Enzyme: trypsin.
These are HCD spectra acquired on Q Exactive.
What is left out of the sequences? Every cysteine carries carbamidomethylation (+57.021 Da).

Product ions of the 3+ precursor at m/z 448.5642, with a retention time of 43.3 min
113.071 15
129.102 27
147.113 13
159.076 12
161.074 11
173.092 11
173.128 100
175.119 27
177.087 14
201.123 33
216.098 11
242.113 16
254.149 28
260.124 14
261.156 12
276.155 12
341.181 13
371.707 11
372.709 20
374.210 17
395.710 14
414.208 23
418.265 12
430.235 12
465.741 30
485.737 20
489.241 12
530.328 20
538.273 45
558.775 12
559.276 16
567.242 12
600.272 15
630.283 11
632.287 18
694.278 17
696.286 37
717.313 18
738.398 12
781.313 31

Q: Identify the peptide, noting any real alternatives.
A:
  ARADADRVDQAR - confident, 99%

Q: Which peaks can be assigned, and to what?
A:
  175.119 y1
  372.709 y6++
  374.210 y3
  414.208 b4
  465.741 y8++
  485.737 b9++
  489.241 y4
  558.775 y10++
  559.276 y10++ iso1
  600.272 b6

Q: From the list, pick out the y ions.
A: y1, y3, y4, y6, y8 and y10.

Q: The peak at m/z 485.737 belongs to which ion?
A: m/z 485.737, ion b9++, the first 9 residues (ARADADRVD), charge 2+.

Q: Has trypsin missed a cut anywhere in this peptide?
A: The sequence shows 2: after R2 and R7.